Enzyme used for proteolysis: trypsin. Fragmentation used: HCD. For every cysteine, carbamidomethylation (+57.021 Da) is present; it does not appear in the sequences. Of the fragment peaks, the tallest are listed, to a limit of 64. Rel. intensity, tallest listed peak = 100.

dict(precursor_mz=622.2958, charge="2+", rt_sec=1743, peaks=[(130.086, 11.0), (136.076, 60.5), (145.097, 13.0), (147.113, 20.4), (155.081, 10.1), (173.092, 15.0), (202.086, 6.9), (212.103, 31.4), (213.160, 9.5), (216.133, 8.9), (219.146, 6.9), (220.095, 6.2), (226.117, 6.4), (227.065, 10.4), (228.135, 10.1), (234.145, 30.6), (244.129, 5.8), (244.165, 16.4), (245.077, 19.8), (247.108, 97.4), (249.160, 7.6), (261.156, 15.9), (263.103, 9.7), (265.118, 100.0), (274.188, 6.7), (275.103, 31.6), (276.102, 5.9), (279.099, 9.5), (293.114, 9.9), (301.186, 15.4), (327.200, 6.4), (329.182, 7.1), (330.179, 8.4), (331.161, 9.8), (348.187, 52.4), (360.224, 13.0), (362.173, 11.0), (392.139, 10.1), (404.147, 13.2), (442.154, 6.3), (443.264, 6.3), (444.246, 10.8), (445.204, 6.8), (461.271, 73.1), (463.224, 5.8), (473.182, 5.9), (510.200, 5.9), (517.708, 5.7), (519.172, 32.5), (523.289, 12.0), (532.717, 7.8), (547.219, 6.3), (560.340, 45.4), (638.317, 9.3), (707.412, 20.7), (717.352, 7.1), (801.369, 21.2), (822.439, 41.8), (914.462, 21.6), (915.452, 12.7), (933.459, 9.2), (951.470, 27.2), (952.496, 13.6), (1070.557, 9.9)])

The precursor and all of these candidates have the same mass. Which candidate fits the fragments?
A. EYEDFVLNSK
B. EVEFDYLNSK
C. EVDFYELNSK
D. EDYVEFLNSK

A, EYEDFVLNSK.

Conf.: 99%
What each peak is: y1-NH3 at 130.086 | imm Y at 136.076 | y1 at 147.113 | VL internal at 213.160 | y2-H2O at 216.133 | ED-H2O internal at 227.065 | LN internal at 228.135 | y2 at 234.145 | ED internal at 245.077 | DF internal at 263.103 | a2 at 265.118 | b2-H2O at 275.103 | b2 at 293.114 | VLN internal at 327.200 | y3-H2O at 330.179 | y3-NH3 at 331.161 | y3 at 348.187 | DFV internal at 362.173 | b3-H2O at 404.147 | y4-H2O at 443.264 | y4-NH3 at 444.246 | y4 at 461.271 | b4-H2O at 519.172 | y5 at 560.340 | y6 at 707.412 | y7 at 822.439 | y8-H2O at 933.459 | y8 at 951.470